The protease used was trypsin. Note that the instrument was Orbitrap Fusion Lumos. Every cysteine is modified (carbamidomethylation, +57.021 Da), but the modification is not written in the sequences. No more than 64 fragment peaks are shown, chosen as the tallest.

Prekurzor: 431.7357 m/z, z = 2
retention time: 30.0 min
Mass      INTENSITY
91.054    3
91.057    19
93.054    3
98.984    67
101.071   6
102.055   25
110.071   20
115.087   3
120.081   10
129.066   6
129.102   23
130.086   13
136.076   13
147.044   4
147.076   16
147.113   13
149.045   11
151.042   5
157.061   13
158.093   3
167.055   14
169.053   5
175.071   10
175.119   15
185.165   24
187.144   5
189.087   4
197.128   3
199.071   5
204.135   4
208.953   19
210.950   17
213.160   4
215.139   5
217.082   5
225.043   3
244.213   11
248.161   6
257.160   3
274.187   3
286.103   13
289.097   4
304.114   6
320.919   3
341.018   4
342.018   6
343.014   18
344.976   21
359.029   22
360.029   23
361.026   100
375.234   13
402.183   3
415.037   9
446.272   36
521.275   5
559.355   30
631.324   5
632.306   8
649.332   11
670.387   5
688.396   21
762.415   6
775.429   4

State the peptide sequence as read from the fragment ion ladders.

Converting the precursor at m/z 431.7357 (2+) to neutral mass gives 861.457 Da.

The y ladder begins at 19.018 (water plus a proton) and is read from the C-terminus:
y1 175.119: +156.101 = R
y2 274.187: +99.068 = V
y3 375.234: +101.047 = T
y4 446.272: +71.038 = A
y5 559.355: +113.083 = L/I
y6 688.396: +129.041 = E
y7 775.429: +87.033 = S
Delta mass, final y ion to intact peptide (MH+): 87.04 = S

The b ions, taken from the N-terminus, build up from a proton (1.007):
b2 175.071: +174.064 = a mass that would fit S + S
b3 304.114: +129.043 = E

SSELATVR matches; calculated mass 861.456 Da. Telling L from I takes more than these masses.

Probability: 0.99
Fragment matches: y1 (175.119), y2 (274.187), y3 (375.234), y4 (446.272), y5 (559.355), y6 (688.396), y7 (775.429), b2 (175.071), b3 (304.114), y1-NH3 (158.093), y2-NH3 (257.160), y6-H2O (670.387), b2-H2O (157.061), b3-H2O (286.103), a2 (147.076), imm(E) (102.055)